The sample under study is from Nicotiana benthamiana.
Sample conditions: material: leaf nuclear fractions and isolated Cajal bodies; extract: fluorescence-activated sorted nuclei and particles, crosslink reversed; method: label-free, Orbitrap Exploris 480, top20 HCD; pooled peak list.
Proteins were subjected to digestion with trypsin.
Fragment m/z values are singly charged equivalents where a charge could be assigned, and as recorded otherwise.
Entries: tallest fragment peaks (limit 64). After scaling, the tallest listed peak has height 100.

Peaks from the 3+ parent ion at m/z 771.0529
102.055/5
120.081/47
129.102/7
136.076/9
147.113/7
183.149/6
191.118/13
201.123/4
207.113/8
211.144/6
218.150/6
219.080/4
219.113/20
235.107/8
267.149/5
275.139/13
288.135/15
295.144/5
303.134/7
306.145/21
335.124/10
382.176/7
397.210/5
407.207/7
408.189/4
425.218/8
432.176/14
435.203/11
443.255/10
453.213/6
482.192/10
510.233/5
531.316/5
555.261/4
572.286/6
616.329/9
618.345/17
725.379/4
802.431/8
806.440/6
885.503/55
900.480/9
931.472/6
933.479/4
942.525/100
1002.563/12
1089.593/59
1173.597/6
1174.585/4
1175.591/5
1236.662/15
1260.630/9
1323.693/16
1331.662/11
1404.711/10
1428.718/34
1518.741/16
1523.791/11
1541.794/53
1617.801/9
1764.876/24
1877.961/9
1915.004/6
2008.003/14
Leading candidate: M(ox)AGPFQEVAFNTPVGVTSAPFK (toss-up)
Observed mass: 2310.137 Da
Matched peaks: 102.055 [Imm-E], 120.081 [Imm-F], 129.102 [y1-H2O], 147.113 [y1], 219.080 [b2], 806.440 [y8], 1002.563 [y10]